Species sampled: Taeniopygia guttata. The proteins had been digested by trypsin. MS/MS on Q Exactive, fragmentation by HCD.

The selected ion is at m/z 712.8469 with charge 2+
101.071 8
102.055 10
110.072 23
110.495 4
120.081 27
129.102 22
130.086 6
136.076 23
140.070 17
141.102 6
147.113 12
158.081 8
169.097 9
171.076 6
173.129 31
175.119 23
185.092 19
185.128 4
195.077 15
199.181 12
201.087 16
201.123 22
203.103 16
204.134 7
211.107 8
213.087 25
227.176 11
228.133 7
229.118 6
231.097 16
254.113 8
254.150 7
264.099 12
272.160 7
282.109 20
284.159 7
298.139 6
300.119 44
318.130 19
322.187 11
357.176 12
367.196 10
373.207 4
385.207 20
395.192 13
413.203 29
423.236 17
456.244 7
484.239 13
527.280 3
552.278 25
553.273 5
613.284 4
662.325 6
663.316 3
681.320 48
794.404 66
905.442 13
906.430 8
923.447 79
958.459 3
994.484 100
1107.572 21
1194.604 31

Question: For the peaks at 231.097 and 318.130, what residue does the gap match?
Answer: The gap comes to 87.033. The residue that fits is serine (S), residue mass 87.032.

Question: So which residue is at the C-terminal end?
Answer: Arginine (R).

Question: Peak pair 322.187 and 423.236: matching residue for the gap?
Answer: The separation is 101.049, consistent with threonine (T) at residue mass 101.048.

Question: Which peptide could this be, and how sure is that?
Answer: ETSLAEIEETFR, confident, 99%

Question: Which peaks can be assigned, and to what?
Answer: 175.119: y1 | 322.187: y2 | 423.236: y3 | 552.278: y4 | 681.320: y5 | 794.404: y6 | 923.447: y7 | 994.484: y8 | 1107.572: y9 | 1194.604: y10 | 231.097: b2 | 318.130: b3 | 663.316: y5-H2O | 905.442: y7-H2O | 213.087: b2-H2O | 300.119: b3-H2O | 413.203: b4-H2O | 484.239: b5-H2O | 613.284: b6-H2O | 102.055: a1 | 203.103: a2 | 173.129: internal SL-CO | 185.128: internal LA | 201.087: internal AE | 201.123: internal SL | 254.150: internal SLA-H2O | 272.160: internal SLA | 373.207: internal TSLA | 120.081: Imm-F

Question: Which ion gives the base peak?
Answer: At m/z 994.484 the ion is y8, which denotes the last 8 residues (AEIEETFR), charge 1+.

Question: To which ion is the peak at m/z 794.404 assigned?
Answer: Peak m/z 794.404 -> y6: the last 6 residues (IEETFR), charge 1+.